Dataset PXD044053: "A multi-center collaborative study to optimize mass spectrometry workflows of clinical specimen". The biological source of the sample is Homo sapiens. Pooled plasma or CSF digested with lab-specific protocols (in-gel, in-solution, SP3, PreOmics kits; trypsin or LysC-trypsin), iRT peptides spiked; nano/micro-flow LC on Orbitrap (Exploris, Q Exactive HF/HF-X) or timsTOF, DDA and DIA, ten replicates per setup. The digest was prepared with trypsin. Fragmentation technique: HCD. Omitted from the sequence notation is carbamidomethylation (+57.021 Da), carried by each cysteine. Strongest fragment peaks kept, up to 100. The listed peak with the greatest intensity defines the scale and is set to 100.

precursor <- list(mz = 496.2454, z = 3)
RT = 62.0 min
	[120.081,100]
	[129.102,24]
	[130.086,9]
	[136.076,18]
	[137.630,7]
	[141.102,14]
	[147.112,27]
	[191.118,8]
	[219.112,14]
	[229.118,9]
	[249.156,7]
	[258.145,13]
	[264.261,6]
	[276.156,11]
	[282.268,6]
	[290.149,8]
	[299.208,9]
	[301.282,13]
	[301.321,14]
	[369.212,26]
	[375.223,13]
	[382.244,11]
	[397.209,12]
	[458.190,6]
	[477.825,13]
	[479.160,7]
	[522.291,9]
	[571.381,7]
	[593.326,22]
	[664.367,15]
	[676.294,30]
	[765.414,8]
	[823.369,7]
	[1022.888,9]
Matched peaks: 147.112 = y1 | 276.156 = y2 | 375.223 = y3 | 522.291 = y4 | 593.326 = y5 | 664.367 = y6 | 299.208 = b3 | 676.294 = b6 | 823.369 = b7 | 129.102 = y1-H2O | 130.086 = y1-NH3 | 258.145 = y2-H2O | 397.209 = y7-H2O²⁺ | 141.102 = b3-H2O²⁺ | 382.244 = b4-CH4SO | 191.118 = internal FA-CO | 219.112 = internal FA | 229.118 = internal VE | 290.149 = internal FAA | 120.081 = F immonium
Proposed peptide: KAVM(ox)DDFAAFVEK 99%
Elemental formula: C67H103N15O21S | Mass error: -2.0 ppm | Intensity explained: 71% | Backbone bonds with an ion: 8 of 12 | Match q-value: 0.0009 | Source protein: Albumin (ALB, P02768) | Species: Homo sapiens | Measured neutral mass: 1485.714 Da